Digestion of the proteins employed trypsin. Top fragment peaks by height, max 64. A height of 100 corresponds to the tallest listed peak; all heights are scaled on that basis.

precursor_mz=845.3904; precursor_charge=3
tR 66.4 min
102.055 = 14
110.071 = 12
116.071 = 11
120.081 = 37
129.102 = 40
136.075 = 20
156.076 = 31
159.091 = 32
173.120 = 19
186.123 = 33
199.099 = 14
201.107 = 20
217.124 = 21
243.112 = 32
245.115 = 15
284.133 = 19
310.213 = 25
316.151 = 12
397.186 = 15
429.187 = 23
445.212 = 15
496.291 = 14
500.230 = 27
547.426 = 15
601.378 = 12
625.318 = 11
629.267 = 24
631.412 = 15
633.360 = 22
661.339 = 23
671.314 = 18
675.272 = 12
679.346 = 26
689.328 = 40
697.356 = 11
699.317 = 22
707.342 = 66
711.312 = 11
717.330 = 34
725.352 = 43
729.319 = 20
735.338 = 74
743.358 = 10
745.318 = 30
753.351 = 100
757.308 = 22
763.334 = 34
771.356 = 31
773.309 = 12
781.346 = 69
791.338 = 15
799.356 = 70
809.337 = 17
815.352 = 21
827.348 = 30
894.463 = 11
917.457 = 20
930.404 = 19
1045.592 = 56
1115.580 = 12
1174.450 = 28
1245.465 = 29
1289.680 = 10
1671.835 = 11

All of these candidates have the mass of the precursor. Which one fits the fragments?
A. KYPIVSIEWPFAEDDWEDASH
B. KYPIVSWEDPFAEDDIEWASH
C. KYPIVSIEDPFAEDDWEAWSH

Selected: C, KYPIVSIEDPFAEDDWEAWSH. Compare the matched b and y ions: 4 for A, 6 for B and 11 for C.

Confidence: 99%
Peak assignments: 156.076 y1 | 243.112 y2 | 429.187 y3 | 500.230 y4 | 629.267 y5 | 815.352 y6 | 1174.450 y9 | 1245.465 y10 | 745.318 y12++ | 601.378 b5 | 1289.680 b11 | 310.213 int(PIV) | 445.212 int(PFAE) | 102.055 immonium E | 110.071 immonium H | 120.081 immonium F | 136.075 immonium Y | 159.091 immonium W